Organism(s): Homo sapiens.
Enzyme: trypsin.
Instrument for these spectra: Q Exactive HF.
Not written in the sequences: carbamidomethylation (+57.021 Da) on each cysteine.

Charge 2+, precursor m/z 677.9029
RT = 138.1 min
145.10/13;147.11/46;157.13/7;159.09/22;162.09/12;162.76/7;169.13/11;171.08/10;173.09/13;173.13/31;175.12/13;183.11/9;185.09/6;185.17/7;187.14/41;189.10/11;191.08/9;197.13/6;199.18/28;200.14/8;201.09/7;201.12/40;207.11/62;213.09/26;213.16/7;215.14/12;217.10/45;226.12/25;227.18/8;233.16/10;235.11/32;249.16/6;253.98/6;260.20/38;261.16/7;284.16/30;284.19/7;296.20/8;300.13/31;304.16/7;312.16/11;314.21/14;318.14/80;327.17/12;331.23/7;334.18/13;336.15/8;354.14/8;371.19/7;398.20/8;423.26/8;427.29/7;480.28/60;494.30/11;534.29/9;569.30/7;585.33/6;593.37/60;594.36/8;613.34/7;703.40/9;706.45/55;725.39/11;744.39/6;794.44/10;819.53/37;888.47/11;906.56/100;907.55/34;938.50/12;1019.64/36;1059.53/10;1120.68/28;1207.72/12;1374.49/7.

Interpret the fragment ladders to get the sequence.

With m/z 677.9029 and charge 2+, the precursor has a neutral mass of 1353.791 Da.

We read the y series from the C-terminus, starting from water plus a proton (19.018):
y1 147.11: +128.09 = K
y2 260.20: +113.09 = L/I
y3 423.26: +163.06 = Y
y4 480.28: +57.02 = G
y5 593.37: +113.09 = L/I
y6 706.45: +113.08 = L/I
y7 819.53: +113.08 = L/I
y8 906.56: +87.03 = S
y9 1019.64: +113.08 = L/I
y10 1120.68: +101.04 = T
y11 1207.72: +87.04 = S
The last y ion falls 147.08 short of MH+, which corresponds to F

The b series goes from the N-terminus, and its starting value is a proton (1.007):
b2 235.11: +234.10 = a mass that would fit A + Y, or F + S, or H + P
b3 336.15: +101.04 = T

So the match is FSTLSLLLGYLK, and its mass works out to 1353.791 Da. These steps cannot tell L from I.

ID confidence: almost certain
Ion assignments: 147.11 = y1+, 173.13 = LS-CO internal, 183.11 = LS-H2O internal, 187.14 = TL-CO internal, 197.13 = TL-H2O internal, 199.18 = LL-CO internal, 201.12 = LS internal, 207.11 = a2+, 215.14 = TL internal, 217.10 = b2-H2O+, 227.18 = LL internal, 235.11 = b2+, 260.20 = y2+, 284.19 = LLG internal, 296.20 = LSL-H2O internal, 314.21 = LSL internal, 318.14 = b3-H2O+, 334.18 = LGY internal, 336.15 = b3+, 423.26 = y3+, 427.29 = LSLL internal, 480.28 = y4+, 593.37 = y5+, 706.45 = y6+, 819.53 = y7+, 906.56 = y8+, 1019.64 = y9+, 1120.68 = y10+, 1207.72 = y11+